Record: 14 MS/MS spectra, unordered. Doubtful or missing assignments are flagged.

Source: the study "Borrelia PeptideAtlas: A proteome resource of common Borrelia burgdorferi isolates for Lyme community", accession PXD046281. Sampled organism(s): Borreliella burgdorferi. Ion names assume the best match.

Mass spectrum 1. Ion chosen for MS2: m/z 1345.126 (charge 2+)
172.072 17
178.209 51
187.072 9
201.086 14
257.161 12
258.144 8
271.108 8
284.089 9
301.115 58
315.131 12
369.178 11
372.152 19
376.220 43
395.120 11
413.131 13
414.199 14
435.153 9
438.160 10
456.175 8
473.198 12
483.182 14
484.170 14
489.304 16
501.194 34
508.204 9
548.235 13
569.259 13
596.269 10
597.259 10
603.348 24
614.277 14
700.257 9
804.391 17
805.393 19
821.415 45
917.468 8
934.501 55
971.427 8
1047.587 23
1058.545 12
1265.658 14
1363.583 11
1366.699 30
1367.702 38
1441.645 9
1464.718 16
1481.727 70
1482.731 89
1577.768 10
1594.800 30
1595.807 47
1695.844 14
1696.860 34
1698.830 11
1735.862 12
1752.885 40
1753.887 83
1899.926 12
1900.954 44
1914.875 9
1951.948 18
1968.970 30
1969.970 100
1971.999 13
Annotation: -
Assignment: none found
Precursor neutral mass: 2688.237 Da

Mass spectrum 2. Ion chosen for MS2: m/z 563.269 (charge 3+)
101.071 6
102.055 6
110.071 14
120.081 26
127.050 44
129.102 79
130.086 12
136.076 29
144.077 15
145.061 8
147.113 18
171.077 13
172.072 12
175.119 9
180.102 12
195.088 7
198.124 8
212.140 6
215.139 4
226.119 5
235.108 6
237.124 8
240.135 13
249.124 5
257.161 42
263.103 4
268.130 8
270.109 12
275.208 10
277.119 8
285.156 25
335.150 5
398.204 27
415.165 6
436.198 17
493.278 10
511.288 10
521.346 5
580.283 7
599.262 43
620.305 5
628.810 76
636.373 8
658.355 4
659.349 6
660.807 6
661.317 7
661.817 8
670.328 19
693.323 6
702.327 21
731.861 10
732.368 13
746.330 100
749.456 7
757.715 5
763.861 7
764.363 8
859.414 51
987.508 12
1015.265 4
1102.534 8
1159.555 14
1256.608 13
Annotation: -
Assignment: not identified
Precursor neutral mass: 1686.785 Da

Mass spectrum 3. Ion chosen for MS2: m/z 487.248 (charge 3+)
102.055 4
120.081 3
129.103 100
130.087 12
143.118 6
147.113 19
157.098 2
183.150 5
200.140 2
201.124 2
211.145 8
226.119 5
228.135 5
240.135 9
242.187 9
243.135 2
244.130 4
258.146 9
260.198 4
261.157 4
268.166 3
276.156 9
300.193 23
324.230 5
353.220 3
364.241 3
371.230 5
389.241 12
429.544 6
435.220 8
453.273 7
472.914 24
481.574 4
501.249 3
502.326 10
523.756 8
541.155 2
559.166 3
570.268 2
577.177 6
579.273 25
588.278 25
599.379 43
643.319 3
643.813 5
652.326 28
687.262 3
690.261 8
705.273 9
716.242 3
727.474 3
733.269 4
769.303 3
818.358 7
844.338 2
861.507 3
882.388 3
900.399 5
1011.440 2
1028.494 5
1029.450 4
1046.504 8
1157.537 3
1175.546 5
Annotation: -
Assignment: no confident match
Precursor neutral mass: 1458.722 Da

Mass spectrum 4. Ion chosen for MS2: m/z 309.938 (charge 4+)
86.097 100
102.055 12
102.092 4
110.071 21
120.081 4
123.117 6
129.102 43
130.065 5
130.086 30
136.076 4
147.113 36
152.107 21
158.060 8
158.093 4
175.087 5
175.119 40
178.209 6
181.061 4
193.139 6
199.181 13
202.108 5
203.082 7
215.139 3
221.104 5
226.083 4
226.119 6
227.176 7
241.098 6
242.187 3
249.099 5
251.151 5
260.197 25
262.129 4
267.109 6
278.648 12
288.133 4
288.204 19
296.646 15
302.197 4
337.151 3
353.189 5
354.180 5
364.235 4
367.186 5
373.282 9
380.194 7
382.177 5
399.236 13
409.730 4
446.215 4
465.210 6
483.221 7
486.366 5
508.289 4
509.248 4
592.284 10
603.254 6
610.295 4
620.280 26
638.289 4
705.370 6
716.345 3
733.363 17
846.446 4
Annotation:
147.113 y1 +K
260.197 y2 +I
373.282 y3 +I
486.366 y4 +L
638.289 b6
129.102 y1-H2O
130.086 y1-NH3
242.187 y2-H2O
620.280 b6-H2O
733.363 b7-H2O
367.186 b7-H2O^2
846.446 b8-H2O
610.295 a6
86.097 immonium L/I
Assignment: KSGT[Phospho]LAILIIK [likely, 65%] / KS[Phospho]GTLAILIIK [unlikely, 30%]
Precursor neutral mass: 1235.723 Da

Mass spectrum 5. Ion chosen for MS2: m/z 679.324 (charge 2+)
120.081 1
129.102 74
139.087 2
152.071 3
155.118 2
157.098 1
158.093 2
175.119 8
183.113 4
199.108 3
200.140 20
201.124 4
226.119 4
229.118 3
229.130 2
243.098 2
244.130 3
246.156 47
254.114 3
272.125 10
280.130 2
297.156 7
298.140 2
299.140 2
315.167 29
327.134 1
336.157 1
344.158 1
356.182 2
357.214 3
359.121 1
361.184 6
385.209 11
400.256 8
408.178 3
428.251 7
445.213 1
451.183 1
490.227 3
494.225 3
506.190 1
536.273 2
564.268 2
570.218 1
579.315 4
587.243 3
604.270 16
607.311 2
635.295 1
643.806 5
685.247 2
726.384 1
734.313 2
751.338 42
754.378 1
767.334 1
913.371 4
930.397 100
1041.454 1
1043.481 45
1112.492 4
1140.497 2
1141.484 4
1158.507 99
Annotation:
175.119 y1 +R
930.397 y7
1043.481 y8 +I
1158.507 y9 +D
643.806 y10^2 +K
200.140 b2 +AK
315.167 b3 +D
428.251 b4 +I
158.093 y1-NH3
913.371 y7-NH3
1140.497 y9-H2O
1141.484 y9-NH3
635.295 y10-NH3^2
183.113 b2-NH3
297.156 b3-H2O
298.140 b3-NH3
400.256 a4
201.124 DI-CO internal
229.118 DI internal
244.130 KD internal
357.214 KDI internal
Assignment: AKDILVS[Phospho]TM[Oxidation]QR [likely, 65%] / AKDILVST[Phospho]M[Oxidation]QR [unlikely, 30%]
Precursor neutral mass: 1356.633 Da

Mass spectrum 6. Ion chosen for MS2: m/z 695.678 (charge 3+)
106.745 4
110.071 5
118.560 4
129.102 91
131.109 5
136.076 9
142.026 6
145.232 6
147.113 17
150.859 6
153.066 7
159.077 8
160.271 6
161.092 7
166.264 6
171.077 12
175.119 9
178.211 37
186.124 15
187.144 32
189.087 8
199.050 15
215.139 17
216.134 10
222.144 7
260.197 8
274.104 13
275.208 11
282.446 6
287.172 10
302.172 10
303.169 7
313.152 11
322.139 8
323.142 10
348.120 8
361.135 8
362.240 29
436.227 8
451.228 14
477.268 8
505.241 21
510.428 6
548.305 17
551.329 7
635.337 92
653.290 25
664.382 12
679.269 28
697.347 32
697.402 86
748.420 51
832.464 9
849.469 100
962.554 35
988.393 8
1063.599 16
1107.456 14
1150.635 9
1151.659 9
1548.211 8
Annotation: -
Assignment: no reliable match
Precursor neutral mass: 2084.012 Da

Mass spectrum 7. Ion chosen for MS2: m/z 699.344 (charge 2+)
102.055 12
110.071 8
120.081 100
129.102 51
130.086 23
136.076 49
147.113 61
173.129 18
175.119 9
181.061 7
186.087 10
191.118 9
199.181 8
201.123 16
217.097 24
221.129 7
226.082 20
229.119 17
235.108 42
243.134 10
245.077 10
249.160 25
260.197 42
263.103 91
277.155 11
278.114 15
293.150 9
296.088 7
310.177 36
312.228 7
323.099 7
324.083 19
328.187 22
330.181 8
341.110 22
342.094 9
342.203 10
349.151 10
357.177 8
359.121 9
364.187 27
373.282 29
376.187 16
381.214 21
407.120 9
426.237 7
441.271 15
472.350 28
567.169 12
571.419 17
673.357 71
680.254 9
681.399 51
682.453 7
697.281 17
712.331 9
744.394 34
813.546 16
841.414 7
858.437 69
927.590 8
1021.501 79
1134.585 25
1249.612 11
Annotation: -
Assignment: unknown
Precursor neutral mass: 1396.673 Da

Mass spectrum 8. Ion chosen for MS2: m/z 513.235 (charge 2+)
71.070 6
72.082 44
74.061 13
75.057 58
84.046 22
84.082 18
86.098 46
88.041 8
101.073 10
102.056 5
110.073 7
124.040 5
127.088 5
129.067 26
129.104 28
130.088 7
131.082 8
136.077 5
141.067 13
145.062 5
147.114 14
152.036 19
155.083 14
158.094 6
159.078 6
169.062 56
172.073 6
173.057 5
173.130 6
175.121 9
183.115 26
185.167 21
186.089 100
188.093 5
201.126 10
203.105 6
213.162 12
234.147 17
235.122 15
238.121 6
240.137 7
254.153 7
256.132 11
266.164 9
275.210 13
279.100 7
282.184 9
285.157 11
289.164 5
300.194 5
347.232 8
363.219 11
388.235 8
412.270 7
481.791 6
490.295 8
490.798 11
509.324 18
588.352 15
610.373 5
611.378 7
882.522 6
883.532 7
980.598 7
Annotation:
147.114 y1 +K
275.210 y2 +K
412.270 y3 +H
186.089 b2 +NA
129.104 y1-H2O
130.088 y1-NH3
169.062 b2-NH3
158.094 a2
72.082 immonium V
84.082 immonium K-NH3
110.073 immonium H
Assignment: NAM[Oxidation]T[Phospho]VHKK as its M+1 isotope [confident, 98%]
Intensity explained: 33%
Precursor neutral mass: 1024.455 Da (M+1 peak)
Residues whose order the peaks leave open: N1-A2, M3-V5

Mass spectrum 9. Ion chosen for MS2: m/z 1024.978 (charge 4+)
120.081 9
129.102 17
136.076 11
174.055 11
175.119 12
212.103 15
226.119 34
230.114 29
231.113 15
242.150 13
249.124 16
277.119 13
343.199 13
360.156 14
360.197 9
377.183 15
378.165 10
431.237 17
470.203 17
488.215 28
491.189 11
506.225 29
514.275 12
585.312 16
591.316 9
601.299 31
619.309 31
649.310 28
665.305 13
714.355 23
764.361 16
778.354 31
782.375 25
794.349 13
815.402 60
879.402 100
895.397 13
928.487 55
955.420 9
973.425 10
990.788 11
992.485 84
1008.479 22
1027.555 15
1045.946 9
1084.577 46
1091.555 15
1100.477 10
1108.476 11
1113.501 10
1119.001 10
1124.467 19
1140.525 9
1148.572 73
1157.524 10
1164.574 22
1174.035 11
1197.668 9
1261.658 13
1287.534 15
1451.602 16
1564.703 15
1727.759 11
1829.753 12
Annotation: -
Assignment: unidentified
Precursor neutral mass: 4095.883 Da

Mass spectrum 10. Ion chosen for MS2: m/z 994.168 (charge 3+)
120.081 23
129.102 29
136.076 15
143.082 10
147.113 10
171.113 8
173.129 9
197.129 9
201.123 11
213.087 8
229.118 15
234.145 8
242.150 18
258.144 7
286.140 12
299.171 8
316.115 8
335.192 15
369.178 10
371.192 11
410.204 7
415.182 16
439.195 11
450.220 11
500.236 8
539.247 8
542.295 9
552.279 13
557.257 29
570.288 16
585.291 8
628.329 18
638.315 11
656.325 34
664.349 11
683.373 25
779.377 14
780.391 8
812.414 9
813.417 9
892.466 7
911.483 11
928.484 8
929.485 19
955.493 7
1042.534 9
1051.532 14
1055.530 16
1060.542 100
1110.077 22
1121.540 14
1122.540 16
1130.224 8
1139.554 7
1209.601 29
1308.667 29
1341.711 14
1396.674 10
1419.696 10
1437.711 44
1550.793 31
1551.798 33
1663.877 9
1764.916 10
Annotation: -
Assignment: not identified
Precursor neutral mass: 2979.482 Da

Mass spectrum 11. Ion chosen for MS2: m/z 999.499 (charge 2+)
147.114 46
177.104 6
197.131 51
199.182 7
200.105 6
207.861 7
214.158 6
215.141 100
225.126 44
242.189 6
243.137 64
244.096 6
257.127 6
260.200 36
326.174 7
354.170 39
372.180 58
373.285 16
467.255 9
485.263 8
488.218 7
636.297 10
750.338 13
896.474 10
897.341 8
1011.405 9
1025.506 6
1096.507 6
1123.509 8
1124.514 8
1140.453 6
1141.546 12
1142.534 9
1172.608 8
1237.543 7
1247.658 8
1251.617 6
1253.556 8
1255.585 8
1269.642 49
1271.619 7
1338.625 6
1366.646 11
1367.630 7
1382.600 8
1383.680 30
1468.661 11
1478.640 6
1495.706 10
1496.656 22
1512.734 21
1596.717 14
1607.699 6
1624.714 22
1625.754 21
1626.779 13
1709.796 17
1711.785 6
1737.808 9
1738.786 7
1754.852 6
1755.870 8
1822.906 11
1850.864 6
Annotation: -
Assignment: no peptide assigned
Precursor neutral mass: 1996.983 Da

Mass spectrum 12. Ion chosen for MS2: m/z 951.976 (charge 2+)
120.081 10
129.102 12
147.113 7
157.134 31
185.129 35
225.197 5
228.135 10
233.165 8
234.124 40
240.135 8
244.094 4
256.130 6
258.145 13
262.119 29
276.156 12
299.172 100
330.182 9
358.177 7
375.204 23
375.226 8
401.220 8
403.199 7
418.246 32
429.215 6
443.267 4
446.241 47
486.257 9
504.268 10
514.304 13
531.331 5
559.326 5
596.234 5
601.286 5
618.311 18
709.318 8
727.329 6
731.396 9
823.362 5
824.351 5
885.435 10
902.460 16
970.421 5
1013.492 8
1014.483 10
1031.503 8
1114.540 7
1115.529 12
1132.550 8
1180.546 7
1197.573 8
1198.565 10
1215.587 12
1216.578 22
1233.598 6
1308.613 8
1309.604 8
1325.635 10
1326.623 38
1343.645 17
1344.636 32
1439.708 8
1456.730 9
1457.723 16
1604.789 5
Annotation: -
Assignment: no confident match
Precursor neutral mass: 1901.937 Da

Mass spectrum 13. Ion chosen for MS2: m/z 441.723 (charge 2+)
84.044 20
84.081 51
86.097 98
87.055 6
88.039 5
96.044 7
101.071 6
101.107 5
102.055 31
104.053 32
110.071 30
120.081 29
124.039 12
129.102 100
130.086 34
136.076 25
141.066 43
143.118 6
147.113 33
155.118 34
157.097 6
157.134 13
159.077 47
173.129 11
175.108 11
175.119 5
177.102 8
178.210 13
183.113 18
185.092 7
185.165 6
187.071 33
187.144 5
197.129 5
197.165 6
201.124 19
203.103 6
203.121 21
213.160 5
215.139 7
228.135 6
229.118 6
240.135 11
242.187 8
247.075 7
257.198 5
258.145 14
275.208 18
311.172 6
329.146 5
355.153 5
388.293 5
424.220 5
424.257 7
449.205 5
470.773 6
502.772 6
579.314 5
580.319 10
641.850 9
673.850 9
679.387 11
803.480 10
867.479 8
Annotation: -
Assignment: no confident match
Precursor neutral mass: 881.431 Da

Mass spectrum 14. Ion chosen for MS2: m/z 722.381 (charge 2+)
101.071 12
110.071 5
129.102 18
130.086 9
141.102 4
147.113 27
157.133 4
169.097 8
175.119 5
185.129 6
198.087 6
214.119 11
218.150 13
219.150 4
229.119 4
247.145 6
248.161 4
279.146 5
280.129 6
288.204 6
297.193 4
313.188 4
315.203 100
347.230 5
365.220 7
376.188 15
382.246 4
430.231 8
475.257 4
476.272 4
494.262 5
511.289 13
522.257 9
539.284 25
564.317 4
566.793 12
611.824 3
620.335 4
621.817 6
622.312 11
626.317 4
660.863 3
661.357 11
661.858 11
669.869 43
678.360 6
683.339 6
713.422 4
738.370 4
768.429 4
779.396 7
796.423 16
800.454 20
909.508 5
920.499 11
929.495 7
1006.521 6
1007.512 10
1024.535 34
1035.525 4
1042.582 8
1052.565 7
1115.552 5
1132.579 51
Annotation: -
Assignment: none found
Precursor neutral mass: 1442.747 Da